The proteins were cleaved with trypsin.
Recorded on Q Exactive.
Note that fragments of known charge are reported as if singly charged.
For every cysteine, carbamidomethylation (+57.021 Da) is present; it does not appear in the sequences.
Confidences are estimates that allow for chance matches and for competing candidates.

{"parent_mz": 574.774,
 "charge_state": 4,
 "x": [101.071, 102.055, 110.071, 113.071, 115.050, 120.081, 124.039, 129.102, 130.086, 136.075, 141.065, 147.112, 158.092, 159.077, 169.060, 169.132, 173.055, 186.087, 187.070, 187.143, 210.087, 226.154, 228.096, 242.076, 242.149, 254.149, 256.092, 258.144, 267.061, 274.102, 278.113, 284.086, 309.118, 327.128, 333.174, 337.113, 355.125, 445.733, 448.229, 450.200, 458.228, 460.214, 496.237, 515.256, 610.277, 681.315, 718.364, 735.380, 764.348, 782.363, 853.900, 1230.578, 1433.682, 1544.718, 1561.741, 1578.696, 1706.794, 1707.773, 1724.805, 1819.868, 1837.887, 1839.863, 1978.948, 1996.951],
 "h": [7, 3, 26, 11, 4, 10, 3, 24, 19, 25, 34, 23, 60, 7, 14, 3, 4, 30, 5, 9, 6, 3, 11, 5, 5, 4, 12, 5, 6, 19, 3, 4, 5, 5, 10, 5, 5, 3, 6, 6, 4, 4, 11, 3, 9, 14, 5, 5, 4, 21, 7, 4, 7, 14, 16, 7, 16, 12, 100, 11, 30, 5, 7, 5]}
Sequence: NADGTIYQRPFGGHTANYGEK (prob. 98%)
PTMs: none; Chemical formula: C100H146N30O33; Explained intensity: 82%; Backbone bonds with an ion: 12 of 20; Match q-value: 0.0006; Stretches of unproven order: N1-A2, D3-T5, R9-G13, G19-E20
Fragment ions:
101.071 → immonium Q
102.055 → immonium E
110.071 → immonium H
115.050 → internal-GG
120.081 → immonium F
129.102 → y1-H2O
130.086 → y1-NH3
136.075 → immonium Y
141.065 → internal-GT-H2O
147.112 → y1
158.092 → a2
159.077 → internal-GT
169.060 → b2-NH3
173.055 → internal-DG
186.087 → b2
187.070 → internal-AD
256.092 → internal-DGT-H2O
258.144 → y2-H2O
274.102 → internal-DGT
278.113 → internal-NY
284.086 → b3-NH3
333.174 → y3
448.229 → internal-YQR
460.214 → y8++
496.237 → y4
610.277 → y5
681.315 → y6
764.348 → y7-H2O
782.363 → y7
853.900 → y15-H2O++
1433.682 → y13
1544.718 → y14-NH3
1561.741 → y14
1706.794 → y15-H2O
1707.773 → y15-NH3
1724.805 → y15
1819.868 → y16-H2O
1837.887 → y16